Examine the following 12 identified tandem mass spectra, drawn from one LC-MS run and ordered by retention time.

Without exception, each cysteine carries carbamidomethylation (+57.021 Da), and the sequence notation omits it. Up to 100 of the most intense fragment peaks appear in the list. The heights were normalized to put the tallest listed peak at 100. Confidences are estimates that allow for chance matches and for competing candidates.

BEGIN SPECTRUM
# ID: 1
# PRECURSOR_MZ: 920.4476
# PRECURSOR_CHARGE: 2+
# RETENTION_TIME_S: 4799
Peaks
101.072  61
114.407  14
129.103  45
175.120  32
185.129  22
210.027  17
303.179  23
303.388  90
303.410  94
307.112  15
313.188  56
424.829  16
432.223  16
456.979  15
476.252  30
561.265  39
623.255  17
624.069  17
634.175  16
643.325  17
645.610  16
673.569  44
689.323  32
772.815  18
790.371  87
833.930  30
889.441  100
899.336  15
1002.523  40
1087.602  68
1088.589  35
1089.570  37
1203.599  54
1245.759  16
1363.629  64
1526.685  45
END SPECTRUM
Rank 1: LAQYCNSIVTQEEQR isolated at M+1
How sure: 0.99
Matched peaks:
* 175.120 = y1
* 303.179 = y2
* 432.223 = y3
* 561.265 = y4
* 689.323 = y5
* 790.371 = y6
* 889.441 = y7
* 1002.523 = y8
* 1203.599 = y10
* 1363.629 = y11
* 1526.685 = y12
* 185.129 = b2
* 313.188 = b3
* 476.252 = b4
* 101.072 = Imm-Q

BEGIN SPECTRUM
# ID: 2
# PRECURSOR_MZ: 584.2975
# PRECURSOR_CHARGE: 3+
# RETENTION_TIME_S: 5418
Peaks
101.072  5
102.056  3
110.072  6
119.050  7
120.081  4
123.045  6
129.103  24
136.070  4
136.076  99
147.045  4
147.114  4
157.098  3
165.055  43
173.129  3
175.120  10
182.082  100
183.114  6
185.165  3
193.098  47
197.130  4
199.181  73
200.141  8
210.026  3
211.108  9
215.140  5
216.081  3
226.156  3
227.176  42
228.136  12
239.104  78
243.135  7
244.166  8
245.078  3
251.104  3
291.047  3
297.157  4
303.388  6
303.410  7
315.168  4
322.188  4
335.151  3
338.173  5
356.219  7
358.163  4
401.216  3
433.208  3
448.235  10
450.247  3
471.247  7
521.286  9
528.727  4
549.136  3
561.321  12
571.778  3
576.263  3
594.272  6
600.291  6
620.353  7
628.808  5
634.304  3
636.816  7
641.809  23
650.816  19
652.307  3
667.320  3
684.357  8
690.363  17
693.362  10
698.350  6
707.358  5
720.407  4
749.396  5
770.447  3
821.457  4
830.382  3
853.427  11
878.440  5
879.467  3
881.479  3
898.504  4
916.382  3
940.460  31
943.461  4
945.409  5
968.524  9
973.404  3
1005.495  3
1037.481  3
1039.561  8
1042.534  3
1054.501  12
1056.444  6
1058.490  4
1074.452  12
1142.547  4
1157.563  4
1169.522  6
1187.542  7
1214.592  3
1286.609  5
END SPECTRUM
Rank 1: LLEDYKNEHGTIVGY
How sure: 0.99
Matched peaks:
* 182.082 = y1
* 239.104 = y2
* 338.173 = y3
* 227.176 = b2
* 356.219 = b3
* 471.247 = b4
* 1005.495 = b8
* 1142.547 = b9
* 571.778 = b9++
* 600.291 = b10++
* 650.816 = b11++
* 707.358 = b12++
* 641.809 = b11-H2O++
* 698.350 = b12-H2O++
* 199.181 = a2
* 129.103 = int VG-CO
* 157.098 = int VG
* 197.130 = int TI-H2O
* 215.140 = int TI
* 243.135 = int LE
* 245.078 = int ED
* 358.163 = int LED
* 102.056 = Imm-E
* 110.072 = Imm-H
* 136.076 = Imm-Y

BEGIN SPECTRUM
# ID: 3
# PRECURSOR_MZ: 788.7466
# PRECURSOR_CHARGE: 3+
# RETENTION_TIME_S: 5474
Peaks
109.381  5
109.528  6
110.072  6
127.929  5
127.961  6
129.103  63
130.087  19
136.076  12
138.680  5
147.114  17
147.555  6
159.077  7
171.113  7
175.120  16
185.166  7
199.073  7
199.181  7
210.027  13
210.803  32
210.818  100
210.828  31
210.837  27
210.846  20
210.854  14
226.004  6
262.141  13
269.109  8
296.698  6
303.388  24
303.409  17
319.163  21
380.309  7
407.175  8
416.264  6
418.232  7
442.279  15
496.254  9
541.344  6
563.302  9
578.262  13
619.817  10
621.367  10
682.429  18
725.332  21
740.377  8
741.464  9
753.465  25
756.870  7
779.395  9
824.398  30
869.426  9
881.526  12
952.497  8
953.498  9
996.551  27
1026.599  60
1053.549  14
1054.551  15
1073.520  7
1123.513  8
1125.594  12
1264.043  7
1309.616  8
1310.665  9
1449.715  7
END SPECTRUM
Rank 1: LIRGELAQDEANTKVFCVGDK isolated at M+1
How sure: 0.99
Matched peaks:
* 147.114 = y1
* 262.141 = y2
* 319.163 = y3
* 418.232 = y4
* 578.262 = y5
* 725.332 = y6
* 824.398 = y7
* 952.497 = y8
* 1053.549 = y9
* 619.817 = y11++
* 682.429 = b6
* 753.465 = b7
* 881.526 = b8
* 996.551 = b9
* 1125.594 = b10
* 563.302 = b10++
* 1310.665 = b12
* 129.103 = y1-H2O
* 130.087 = y1-NH3
* 199.181 = a2
* 407.175 = int VFC
* 953.498 = y8 M+1
* 1054.551 = y9 M+1

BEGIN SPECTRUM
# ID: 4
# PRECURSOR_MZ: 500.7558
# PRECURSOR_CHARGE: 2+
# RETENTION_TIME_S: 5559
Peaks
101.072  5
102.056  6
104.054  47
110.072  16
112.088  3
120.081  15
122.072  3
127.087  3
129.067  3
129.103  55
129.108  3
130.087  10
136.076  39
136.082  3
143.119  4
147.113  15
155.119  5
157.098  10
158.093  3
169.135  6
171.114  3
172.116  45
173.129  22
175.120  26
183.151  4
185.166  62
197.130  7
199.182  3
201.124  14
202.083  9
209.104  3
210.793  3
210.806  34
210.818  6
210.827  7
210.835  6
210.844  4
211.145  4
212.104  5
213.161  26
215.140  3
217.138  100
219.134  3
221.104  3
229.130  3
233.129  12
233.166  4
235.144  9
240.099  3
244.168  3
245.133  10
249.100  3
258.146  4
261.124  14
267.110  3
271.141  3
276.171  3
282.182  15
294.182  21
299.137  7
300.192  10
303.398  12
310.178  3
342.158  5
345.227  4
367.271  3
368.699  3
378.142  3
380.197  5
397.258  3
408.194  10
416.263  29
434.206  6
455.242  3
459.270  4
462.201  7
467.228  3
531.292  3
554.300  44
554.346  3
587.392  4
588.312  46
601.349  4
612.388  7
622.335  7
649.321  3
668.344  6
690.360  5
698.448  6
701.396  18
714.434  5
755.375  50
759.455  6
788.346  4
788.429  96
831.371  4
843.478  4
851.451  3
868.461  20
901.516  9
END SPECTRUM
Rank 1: MLSNPYFK isolated at M+1
How sure: 0.99
Matched peaks:
* 147.113 = y1
* 294.182 = y2
* 554.300 = y4
* 668.344 = y5
* 755.375 = y6
* 868.461 = y7
* 245.133 = b2
* 129.103 = y1-H2O
* 130.087 = y1-NH3
* 276.171 = y2-H2O
* 217.138 = a2
* 299.137 = int SNP
* 408.194 = int PYF
* 462.201 = int SNPY
* 104.054 = Imm-M
* 120.081 = Imm-F
* 136.076 = Imm-Y

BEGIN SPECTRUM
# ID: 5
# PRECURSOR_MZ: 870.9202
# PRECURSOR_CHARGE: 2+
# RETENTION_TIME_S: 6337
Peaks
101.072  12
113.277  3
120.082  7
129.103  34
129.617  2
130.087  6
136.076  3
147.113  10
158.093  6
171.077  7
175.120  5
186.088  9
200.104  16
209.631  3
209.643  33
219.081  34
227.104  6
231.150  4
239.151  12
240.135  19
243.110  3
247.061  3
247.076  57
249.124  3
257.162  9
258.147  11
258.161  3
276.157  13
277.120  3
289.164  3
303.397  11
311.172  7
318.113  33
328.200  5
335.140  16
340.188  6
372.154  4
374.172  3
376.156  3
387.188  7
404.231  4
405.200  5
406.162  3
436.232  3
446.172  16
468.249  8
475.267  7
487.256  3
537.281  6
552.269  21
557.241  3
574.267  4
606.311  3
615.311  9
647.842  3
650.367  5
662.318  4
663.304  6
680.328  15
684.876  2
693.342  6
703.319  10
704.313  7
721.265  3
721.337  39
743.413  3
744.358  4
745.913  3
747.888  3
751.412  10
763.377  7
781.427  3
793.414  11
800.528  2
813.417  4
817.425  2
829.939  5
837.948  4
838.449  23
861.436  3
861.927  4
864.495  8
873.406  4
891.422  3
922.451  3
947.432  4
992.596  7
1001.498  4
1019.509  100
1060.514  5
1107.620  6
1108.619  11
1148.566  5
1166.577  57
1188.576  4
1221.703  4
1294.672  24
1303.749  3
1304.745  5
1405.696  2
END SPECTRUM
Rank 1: DMAQKFPEIQFEEK isolated at M+1
How sure: 0.99
Matched peaks:
* 147.113 = y1
* 276.157 = y2
* 405.200 = y3
* 552.269 = y4
* 680.328 = y5
* 793.414 = y6
* 922.451 = y7
* 1019.509 = y8
* 1166.577 = y9
* 1294.672 = y10
* 647.842 = y10++
* 247.076 = b2
* 318.113 = b3
* 446.172 = b4
* 574.267 = b5
* 721.337 = b6
* 947.432 = b8
* 1060.514 = b9
* 1188.576 = b10
* 129.103 = y1-H2O
* 130.087 = y1-NH3
* 258.147 = y2-H2O
* 387.188 = y3-H2O
* 662.318 = y5-H2O
* 663.304 = y5-NH3
* 1001.498 = y8-H2O
* 1148.566 = y9-H2O
* 1405.696 = y11-NH3
* 557.241 = b5-NH3
* 703.319 = b6-H2O
* 704.313 = b6-NH3
* 219.081 = a2
* 693.342 = a6
* 200.104 = int AQ
* 227.104 = int PE
* 249.124 = int FE-CO
* 257.162 = int QK
* 277.120 = int FE
* 328.200 = int AQK
* 340.188 = int PEI
* 374.172 = int FPE
* 404.231 = int QKF
* 406.162 = int FEE
* 468.249 = int PEIQ
* 475.267 = int AQKF
* 487.256 = int FPEI
* 744.358 = int PEIQFE
* 101.072 = Imm-Q
* 120.082 = Imm-F

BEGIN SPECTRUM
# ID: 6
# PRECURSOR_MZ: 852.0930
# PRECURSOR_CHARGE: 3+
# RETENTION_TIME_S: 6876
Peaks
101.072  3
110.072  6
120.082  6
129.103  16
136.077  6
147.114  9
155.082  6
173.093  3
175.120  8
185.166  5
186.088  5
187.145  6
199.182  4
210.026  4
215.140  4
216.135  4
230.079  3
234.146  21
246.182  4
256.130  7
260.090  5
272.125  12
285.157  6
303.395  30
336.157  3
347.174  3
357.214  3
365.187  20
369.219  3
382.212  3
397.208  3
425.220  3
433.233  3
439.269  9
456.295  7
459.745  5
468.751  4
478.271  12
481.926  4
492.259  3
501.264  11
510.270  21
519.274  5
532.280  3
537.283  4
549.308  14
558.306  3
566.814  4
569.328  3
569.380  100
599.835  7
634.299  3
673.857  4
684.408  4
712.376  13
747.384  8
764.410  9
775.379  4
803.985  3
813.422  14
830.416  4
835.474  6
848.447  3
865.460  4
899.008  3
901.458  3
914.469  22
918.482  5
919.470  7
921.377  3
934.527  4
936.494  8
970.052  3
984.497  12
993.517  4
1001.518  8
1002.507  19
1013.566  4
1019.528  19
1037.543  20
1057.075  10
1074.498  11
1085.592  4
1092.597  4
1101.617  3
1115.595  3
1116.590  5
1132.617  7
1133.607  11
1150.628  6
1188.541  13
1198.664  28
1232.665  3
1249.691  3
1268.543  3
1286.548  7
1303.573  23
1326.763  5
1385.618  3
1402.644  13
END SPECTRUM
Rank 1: QGTLHGGLTATIVDNCTTYALMSK isolated at M+2
How sure: 0.99
Matched peaks:
* 147.114 = y1
* 234.146 = y2
* 365.187 = y3
* 478.271 = y4
* 549.308 = y5
* 712.376 = y6
* 813.422 = y7
* 914.469 = y8
* 1074.498 = y9
* 1188.541 = y10
* 1303.573 = y11
* 1402.644 = y12
* 186.088 = b2
* 537.283 = b5
* 764.410 = b8
* 865.460 = b9
* 433.233 = b9++
* 936.494 = b10
* 468.751 = b10++
* 1037.543 = b11
* 519.274 = b11++
* 1150.628 = b12
* 1249.691 = b13
* 129.103 = y1-H2O
* 216.135 = y2-H2O
* 347.174 = y3-H2O
* 532.280 = y5-NH3
* 1286.548 = y11-NH3
* 1385.618 = y12-NH3
* 382.212 = b4-H2O
* 634.299 = b7-NH3
* 747.384 = b8-NH3
* 918.482 = b10-H2O
* 919.470 = b10-NH3
* 459.745 = b10-H2O++
* 1019.528 = b11-H2O
* 510.270 = b11-H2O++
* 1132.617 = b12-H2O
* 1133.607 = b12-NH3
* 566.814 = b12-H2O++
* 1232.665 = b13-NH3
* 673.857 = b14-H2O++
* 101.072 = a1
* 155.082 = int TA-H2O
* 173.093 = int TA
* 187.145 = int TL-CO
* 215.140 = int TL
* 230.079 = int DN
* 336.157 = int TYA
* 110.072 = Imm-H
* 136.077 = Imm-Y

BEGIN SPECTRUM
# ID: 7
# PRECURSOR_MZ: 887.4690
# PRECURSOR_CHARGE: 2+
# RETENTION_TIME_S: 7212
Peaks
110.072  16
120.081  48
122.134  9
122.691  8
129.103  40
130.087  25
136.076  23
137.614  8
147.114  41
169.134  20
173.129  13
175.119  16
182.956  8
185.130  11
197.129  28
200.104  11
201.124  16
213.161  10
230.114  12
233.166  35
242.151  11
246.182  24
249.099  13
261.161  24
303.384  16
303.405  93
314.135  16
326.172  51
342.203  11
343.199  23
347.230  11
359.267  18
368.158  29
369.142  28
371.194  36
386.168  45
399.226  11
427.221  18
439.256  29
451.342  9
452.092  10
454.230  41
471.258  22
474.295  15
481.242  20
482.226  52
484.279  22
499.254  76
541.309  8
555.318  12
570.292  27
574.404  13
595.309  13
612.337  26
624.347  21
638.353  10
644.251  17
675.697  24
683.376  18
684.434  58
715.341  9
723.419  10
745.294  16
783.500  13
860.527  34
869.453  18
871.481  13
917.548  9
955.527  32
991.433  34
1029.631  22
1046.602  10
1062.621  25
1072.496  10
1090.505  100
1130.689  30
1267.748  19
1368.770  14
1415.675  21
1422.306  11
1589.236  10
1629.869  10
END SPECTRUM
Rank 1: SCGTTHTFVVPLDLVK
How sure: 0.99
Matched peaks:
* 147.114 = y1
* 246.182 = y2
* 359.267 = y3
* 474.295 = y4
* 684.434 = y6
* 783.500 = y7
* 1029.631 = y9
* 1130.689 = y10
* 1267.748 = y11
* 644.251 = b6
* 745.294 = b7
* 991.433 = b9
* 1090.505 = b10
* 1415.675 = b13
* 129.103 = y1-H2O
* 130.087 = y1-NH3
* 1072.496 = b10-H2O
* 326.172 = int PLD
* 342.203 = int LDL
* 439.256 = int PLDL
* 110.072 = Imm-H
* 120.081 = Imm-F

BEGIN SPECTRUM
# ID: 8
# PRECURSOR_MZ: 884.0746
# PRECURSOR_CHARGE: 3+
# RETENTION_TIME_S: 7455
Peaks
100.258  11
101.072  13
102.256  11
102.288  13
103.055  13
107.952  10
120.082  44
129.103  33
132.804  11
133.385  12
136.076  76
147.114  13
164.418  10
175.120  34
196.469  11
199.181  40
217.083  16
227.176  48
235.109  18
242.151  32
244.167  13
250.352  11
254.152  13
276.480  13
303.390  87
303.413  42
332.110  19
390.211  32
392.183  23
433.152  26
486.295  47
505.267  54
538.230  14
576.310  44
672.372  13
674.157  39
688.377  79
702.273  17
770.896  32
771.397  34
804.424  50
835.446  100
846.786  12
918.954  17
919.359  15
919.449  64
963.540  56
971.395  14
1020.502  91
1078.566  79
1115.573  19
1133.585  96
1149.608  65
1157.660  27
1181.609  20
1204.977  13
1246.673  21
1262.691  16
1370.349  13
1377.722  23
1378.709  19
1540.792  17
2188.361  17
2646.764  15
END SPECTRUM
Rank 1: FSYNECGLSCNALLTDDITNSVR isolated at M+1
How sure: 0.90
Matched peaks:
* 175.120 = y1
* 576.310 = y5
* 804.424 = y7
* 919.449 = y8
* 1020.502 = y9
* 1133.585 = y10
* 1246.673 = y11
* 235.109 = b2
* 971.395 = b8
* 672.372 = y6-NH3
* 1115.573 = y10-H2O
* 332.110 = int TDD
* 433.152 = int SCNA
* 120.082 = Imm-F
* 136.076 = Imm-Y

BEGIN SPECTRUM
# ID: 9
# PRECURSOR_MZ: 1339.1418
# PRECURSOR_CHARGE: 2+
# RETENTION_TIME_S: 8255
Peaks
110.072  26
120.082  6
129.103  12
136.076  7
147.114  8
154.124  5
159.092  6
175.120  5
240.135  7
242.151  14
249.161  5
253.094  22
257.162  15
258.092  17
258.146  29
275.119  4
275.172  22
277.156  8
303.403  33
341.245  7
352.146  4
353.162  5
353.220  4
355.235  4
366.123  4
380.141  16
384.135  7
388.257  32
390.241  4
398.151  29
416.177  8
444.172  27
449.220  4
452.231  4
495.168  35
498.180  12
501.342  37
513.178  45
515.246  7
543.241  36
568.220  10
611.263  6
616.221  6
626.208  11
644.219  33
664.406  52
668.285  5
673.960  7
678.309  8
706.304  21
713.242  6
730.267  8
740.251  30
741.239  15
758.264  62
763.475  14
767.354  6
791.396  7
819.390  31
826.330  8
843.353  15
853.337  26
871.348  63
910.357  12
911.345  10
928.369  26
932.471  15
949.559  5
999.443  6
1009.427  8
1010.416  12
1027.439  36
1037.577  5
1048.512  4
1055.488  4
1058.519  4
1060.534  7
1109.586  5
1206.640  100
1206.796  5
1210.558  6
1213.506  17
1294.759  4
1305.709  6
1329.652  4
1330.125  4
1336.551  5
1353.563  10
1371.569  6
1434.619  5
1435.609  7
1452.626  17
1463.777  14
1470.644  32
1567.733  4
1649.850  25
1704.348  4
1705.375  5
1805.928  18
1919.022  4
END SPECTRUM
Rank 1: EMHDMNIGVGEGTVPCWVYLLQK isolated at M+1
How sure: 0.99
Matched peaks:
* 147.114 = y1
* 275.172 = y2
* 388.257 = y3
* 501.342 = y4
* 664.406 = y5
* 763.475 = y6
* 949.559 = y7
* 1109.586 = y8
* 1206.640 = y9
* 1305.709 = y10
* 1463.777 = y12
* 1649.850 = y14
* 1805.928 = y16
* 1919.022 = y17
* 398.151 = b3
* 513.178 = b4
* 644.219 = b5
* 758.264 = b6
* 871.348 = b7
* 928.369 = b8
* 1027.439 = b9
* 1213.506 = b11
* 1371.569 = b13
* 1470.644 = b14
* 129.103 = y1-H2O
* 257.162 = y2-H2O
* 258.146 = y2-NH3
* 380.141 = b3-H2O
* 495.168 = b4-H2O
* 626.208 = b5-H2O
* 740.251 = b6-H2O
* 741.239 = b6-NH3
* 853.337 = b7-H2O
* 910.357 = b8-H2O
* 911.345 = b8-NH3
* 1009.427 = b9-H2O
* 1010.416 = b9-NH3
* 1353.563 = b13-H2O
* 1452.626 = b14-H2O
* 616.221 = a5
* 730.267 = a6
* 843.353 = a7
* 999.443 = a9
* 1330.125 = precursor-NH3++
* 242.151 = int LQ
* 249.161 = int YL-CO
* 253.094 = int HD
* 258.092 = int PC
* 277.156 = int YL
* 355.235 = int LLQ
* 384.135 = int MHD
* 390.241 = int YLL
* 444.172 = int PCW
* 449.220 = int WVY
* 498.180 = int HDMN
* 543.241 = int VPCW
* 706.304 = int PCWVY
* 819.390 = int PCWVYL
* 110.072 = Imm-H
* 136.076 = Imm-Y
* 159.092 = Imm-W

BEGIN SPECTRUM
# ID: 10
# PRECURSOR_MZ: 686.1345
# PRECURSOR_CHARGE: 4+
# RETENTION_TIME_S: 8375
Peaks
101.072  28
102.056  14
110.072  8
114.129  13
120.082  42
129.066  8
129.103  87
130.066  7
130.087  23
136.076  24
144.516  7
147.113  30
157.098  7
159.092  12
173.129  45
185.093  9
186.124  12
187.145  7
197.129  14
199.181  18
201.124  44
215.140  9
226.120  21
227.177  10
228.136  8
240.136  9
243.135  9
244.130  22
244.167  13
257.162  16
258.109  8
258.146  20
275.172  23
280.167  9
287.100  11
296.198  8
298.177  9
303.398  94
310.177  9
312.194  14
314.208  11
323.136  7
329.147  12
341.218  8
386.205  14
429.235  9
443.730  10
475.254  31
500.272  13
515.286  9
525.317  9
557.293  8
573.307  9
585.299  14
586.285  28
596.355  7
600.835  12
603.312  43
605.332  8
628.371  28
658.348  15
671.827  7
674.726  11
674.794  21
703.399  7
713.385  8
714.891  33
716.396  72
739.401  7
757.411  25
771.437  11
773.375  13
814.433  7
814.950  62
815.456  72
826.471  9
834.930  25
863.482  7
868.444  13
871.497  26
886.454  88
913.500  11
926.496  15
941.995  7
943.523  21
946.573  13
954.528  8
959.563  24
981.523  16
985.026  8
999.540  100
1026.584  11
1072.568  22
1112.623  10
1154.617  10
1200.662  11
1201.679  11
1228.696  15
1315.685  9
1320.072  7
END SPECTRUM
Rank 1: LSDKAIEELISLLDKEQVLQAEQK isolated at M+1
How sure: 0.99
Matched peaks:
* 147.113 = y1
* 275.172 = y2
* 475.254 = y4
* 603.312 = y5
* 716.396 = y6
* 943.523 = y8
* 1072.568 = y9
* 1200.662 = y10
* 600.835 = y10++
* 1315.685 = y11
* 658.348 = y11++
* 714.891 = y12++
* 771.437 = y13++
* 814.950 = y14++
* 871.497 = y15++
* 201.124 = b2
* 515.286 = b5
* 258.146 = b5++
* 628.371 = b6
* 757.411 = b7
* 886.454 = b8
* 443.730 = b8++
* 999.540 = b9
* 500.272 = b9++
* 1112.623 = b10
* 129.103 = y1-H2O
* 130.087 = y1-NH3
* 257.162 = y2-H2O
* 386.205 = y3-H2O
* 585.299 = y5-H2O
* 586.285 = y5-NH3
* 926.496 = y8-NH3
* 739.401 = b7-H2O
* 868.444 = b8-H2O
* 981.523 = b9-H2O
* 826.471 = b15-NH3++
* 954.528 = b17-H2O++
* 173.129 = a2
* 199.181 = int LI-CO
* 215.140 = int IE-CO
* 227.177 = int LI
* 228.136 = int QV
* 243.135 = int IE
* 244.130 = int DK
* 258.109 = int EQ
* 296.198 = int LIS-H2O
* 314.208 = int LIS
* 329.147 = int QAE
* 341.218 = int QVL
* 429.235 = int SLLD
* 101.072 = Imm-Q
* 102.056 = Imm-E
* 815.456 = y14++ M+1

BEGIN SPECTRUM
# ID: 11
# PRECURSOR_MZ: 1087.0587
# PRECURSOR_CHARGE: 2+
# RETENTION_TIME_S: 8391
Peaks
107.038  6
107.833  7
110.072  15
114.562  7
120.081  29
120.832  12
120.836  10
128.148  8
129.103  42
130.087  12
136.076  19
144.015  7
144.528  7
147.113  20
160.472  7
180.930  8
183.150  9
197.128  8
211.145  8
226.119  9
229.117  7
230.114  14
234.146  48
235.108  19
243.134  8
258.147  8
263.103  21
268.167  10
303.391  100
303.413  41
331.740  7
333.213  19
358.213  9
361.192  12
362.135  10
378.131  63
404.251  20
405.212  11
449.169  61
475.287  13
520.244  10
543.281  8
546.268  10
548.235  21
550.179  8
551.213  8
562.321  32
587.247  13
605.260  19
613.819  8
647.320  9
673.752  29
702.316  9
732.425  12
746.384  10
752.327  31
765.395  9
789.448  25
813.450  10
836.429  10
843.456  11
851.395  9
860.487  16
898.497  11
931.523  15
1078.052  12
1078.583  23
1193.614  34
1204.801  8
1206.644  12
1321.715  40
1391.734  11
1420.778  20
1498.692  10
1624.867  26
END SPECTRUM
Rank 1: DFDAVGFVKDFAAGGISAAVSK isolated at M+1
How sure: 0.99
Matched peaks:
* 147.113 = y1
* 234.146 = y2
* 333.213 = y3
* 404.251 = y4
* 475.287 = y5
* 562.321 = y6
* 732.425 = y8
* 789.448 = y9
* 860.487 = y10
* 931.523 = y11
* 1078.583 = y12
* 1193.614 = y13
* 1321.715 = y14
* 1420.778 = y15
* 1624.867 = y17
* 263.103 = b2
* 378.131 = b3
* 449.169 = b4
* 548.235 = b5
* 605.260 = b6
* 752.327 = b7
* 851.395 = b8
* 129.103 = y1-H2O
* 130.087 = y1-NH3
* 843.456 = y10-NH3
* 587.247 = b6-H2O
* 235.108 = a2
* 520.244 = a5
* 1078.052 = precursor-NH3++
* 230.114 = int SAA
* 258.147 = int GIS
* 120.081 = Imm-F

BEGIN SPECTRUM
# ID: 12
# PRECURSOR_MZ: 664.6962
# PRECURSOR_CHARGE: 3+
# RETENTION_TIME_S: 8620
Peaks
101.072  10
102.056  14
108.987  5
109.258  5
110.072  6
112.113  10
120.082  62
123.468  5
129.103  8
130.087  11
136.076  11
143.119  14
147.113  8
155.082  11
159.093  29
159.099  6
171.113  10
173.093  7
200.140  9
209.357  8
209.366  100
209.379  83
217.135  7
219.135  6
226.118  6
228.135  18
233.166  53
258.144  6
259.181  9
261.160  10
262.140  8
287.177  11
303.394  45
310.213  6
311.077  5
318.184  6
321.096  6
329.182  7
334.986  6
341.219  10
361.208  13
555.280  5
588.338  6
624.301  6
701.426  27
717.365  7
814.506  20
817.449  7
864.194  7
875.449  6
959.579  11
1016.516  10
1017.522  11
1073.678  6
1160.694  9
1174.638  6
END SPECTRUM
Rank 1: QVFYGLEPGWLINIVDK isolated at M+1
How sure: 0.90
Matched peaks:
* 147.113 = y1
* 262.140 = y2
* 361.208 = y3
* 588.338 = y5
* 701.426 = y6
* 814.506 = y7
* 228.135 = b2
* 129.103 = y1-H2O
* 130.087 = y1-NH3
* 101.072 = a1
* 200.140 = a2
* 341.219 = int LIN
* 102.056 = Imm-E
* 120.082 = Imm-F
* 136.076 = Imm-Y
* 159.093 = Imm-W

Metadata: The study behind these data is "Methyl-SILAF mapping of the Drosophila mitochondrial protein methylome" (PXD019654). The material is from Drosophila melanogaster. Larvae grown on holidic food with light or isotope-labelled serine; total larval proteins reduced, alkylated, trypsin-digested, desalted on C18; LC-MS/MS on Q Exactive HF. Proteins were digested with trypsin. For these spectra the fragmentation method was HCD.